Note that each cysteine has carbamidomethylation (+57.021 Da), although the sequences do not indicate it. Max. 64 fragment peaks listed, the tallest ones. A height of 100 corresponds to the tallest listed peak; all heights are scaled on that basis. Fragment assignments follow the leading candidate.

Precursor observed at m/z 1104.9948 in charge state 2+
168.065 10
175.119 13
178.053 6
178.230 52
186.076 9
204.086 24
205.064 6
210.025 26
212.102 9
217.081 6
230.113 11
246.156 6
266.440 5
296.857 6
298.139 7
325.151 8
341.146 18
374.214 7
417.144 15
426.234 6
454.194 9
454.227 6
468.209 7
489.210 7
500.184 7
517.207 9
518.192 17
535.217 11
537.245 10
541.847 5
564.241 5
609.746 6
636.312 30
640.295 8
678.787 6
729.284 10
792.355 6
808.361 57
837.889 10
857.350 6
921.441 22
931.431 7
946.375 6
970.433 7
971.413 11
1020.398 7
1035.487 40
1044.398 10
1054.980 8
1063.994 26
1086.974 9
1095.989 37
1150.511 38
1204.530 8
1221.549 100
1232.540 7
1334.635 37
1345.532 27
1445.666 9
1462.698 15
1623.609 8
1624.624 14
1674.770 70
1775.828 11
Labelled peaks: y(1) (175.119) | internal GM(+15.99) (205.064) | b(2)-H2O (212.102) | b(2) (230.113) | y(2) (246.156) | internal PDQ (341.146) | y(3) (374.214) | b(4)-NH3 (417.144) | internal PDQI (454.227) | b(5)-H2O (517.207) | b(5)-NH3 (518.192) | b(5) (535.217) | y(4) (537.245) | y(5) (636.312) | internal PDQIAD (640.295) | b(7)-H2O (729.284) | y(7) (808.361) | y(15)^2 (837.889) | b(8)-H2O (857.350) | y(8) (921.441) | b(9)-H2O (970.433) | b(9)-NH3 (971.413) | y(9) (1035.487) | parent-H2O^2 (1095.989) | y(10) (1150.511) | y(11)-NH3 (1204.530) | y(11) (1221.549) | y(12) (1334.635) | y(13)-NH3 (1445.666) | y(13) (1462.698) | y(15) (1674.770) | y(16) (1775.828)
Assignment: QTGM(+15.99)TPDQIADNLGDVM(+31.99)QAR
Conf.: 0.90
PTMs: oxidation on M4 and dioxidation on M17
Molecular formula: C87H145N27O36S2
Calculated monoisotopic mass: 2207.9787 Da
Mass error: -1.7 ppm
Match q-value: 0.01
Order not fixed by the main ion series: Q1-T2, G3-M4, P6-D7, G14-D15

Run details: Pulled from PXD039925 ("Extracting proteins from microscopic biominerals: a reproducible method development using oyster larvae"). Sample organism: Magallana hongkongensis. Experimental condition: material: larval shell; time: larva. Cleavage enzyme: trypsin. Spectra from Orbitrap Fusion Lumos, fragmentation method HCD.